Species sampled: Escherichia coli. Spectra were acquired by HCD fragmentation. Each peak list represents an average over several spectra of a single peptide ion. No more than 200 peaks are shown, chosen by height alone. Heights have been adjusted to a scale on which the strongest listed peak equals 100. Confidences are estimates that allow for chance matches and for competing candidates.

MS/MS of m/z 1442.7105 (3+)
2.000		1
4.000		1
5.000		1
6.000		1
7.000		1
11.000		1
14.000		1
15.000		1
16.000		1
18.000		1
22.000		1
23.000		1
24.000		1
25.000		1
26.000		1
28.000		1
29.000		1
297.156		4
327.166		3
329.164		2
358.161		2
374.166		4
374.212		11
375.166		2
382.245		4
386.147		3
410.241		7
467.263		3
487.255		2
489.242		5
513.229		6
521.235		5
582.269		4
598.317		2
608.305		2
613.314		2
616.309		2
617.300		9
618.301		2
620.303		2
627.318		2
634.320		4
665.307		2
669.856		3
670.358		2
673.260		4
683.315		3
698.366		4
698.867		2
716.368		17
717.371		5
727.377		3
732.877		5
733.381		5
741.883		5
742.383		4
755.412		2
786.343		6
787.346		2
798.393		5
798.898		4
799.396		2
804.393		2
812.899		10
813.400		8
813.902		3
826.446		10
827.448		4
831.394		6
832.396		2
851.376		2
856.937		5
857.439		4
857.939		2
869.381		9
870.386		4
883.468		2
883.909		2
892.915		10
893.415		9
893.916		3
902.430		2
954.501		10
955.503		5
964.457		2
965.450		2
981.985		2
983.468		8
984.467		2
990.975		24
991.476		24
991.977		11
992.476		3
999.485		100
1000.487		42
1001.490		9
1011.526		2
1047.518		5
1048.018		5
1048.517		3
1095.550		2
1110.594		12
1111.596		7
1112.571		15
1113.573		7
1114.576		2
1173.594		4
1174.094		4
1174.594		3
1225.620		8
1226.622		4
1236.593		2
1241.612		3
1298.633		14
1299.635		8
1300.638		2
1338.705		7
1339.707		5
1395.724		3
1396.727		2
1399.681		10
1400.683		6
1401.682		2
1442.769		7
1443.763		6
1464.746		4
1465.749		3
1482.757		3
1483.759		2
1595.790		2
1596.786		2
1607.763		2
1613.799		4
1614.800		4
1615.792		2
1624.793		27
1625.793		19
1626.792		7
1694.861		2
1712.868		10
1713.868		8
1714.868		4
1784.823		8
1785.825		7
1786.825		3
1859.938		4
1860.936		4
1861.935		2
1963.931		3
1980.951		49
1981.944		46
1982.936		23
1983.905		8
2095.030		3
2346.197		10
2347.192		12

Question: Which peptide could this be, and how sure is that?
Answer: APGAIGPYVQGVDLGSMVFTSGQIPVC[+57.0215]PQTGEIPADVQDQAR
Confidence: 0.99
Competing matches: n/a

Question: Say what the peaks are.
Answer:
ion	m/z
b4	297.156
int PQT	327.166
int TSGQ	374.166
y3	374.212
int GSMV	375.166
a5	382.245
int C[+57.0215]PQ	386.147
b5	410.241
b6	467.263
y4	489.242
int PQTGE	513.229
int PVC[+57.0215]PQ	582.269
y5	617.300
y5 isotope	618.301
int PVC[+57.0215]PQT	683.315
y6	716.368
y6 isotope	717.371
b8	727.377
y15-NH3++	804.393
y15++	812.899
y15++ isotope	813.400
y15++ 2nd isotope	813.902
b9	826.446
b9 isotope	827.448
y7	831.394
y7 isotope	832.396
y16-H2O++	883.909
y16++	892.915
y16++ isotope	893.415
y16++ 2nd isotope	893.916
y8	902.430
b10	954.501
b10 isotope	955.503
y18++	990.975
y18++ isotope	991.476
y18++ 2nd isotope	991.977
y18++ 3rd isotope	992.476
y9	999.485
y9 isotope	1000.487
y9 2nd isotope	1001.490
b11	1011.526
y19++	1047.518
y19++ isotope	1048.018
y19++ 2nd isotope	1048.517
y10-NH3	1095.550
b12	1110.594
b12 isotope	1111.596
y10	1112.571
y10 isotope	1113.573
y10 2nd isotope	1114.576
b13	1225.620
b13 isotope	1226.622
y11	1241.612
y12	1298.633
y12 isotope	1299.635
y12 2nd isotope	1300.638
b14	1338.705
b14 isotope	1339.707
b15	1395.724
b15 isotope	1396.727
y13	1399.681
y13 isotope	1400.683
y13 2nd isotope	1401.682
b16-H2O	1464.746
b16-H2O isotope	1465.749
b16	1482.757
b16 isotope	1483.759
b17-H2O	1595.790
b17-H2O isotope	1596.786
y15-NH3	1607.763
b17	1613.799
b17 isotope	1614.800
b17 2nd isotope	1615.792
y15	1624.793
y15 isotope	1625.793
y15 2nd isotope	1626.792
b18-H2O	1694.861
b18	1712.868
b18 isotope	1713.868
b18 2nd isotope	1714.868
y16	1784.823
y16 isotope	1785.825
y16 2nd isotope	1786.825
b19	1859.938
b19 isotope	1860.936
b19 2nd isotope	1861.935
y18-NH3	1963.931
y18	1980.951
y18 isotope	1981.944
y18 2nd isotope	1982.936
b24	2346.197
b24 isotope	2347.192

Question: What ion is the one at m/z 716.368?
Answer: Ion y6 is the peak at m/z 716.368: the last 6 residues (VQDQAR), charge 1+.

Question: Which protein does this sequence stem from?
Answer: Putative reactive intermediate deaminase TdcF (tdcF, P0AGL2), residues 10 to 51.

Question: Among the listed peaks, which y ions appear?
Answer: y3, y4, y5, y6, y7, y8, y9, y10, y11, y12, y13, y15, y16, y18 and y19.